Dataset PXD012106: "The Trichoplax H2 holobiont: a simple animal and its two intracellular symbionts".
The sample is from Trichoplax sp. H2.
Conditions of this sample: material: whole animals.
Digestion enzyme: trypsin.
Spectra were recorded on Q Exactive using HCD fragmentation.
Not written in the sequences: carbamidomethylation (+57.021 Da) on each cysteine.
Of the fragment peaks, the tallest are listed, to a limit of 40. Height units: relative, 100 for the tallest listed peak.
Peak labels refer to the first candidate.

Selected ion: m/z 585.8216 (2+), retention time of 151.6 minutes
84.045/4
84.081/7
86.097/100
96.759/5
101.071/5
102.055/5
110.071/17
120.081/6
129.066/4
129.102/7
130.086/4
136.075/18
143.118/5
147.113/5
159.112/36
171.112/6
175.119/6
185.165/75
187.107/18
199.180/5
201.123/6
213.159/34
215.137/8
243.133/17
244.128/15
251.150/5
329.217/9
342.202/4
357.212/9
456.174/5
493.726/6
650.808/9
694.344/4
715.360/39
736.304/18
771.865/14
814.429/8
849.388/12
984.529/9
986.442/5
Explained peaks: y1 +K at 147.113; y6 at 715.360; y7 +V at 814.429; y9 +GL at 984.529; b2 +SV at 187.107; b3 +G at 244.128; b4 +L at 357.212; y1-H2O at 129.102; y1-NH3 at 130.086; a2 at 159.112; a4 at 329.217; internal GL-CO at 143.118; internal GL at 171.112; internal LV-CO at 185.165; internal LV at 213.159; internal PEND at 456.174; immonium E-H2O at 84.045; immonium K-NH3 at 84.081; immonium L/I at 86.097; immonium E at 102.055
Top hit: SVGLVPENDLK, 99%
Formula: C51H87N13O18
Calculated mass: 1169.6292 Da
Mass error: -0.5 ppm
Bonds covered: 5 of 10
Observed mass: 1169.629 Da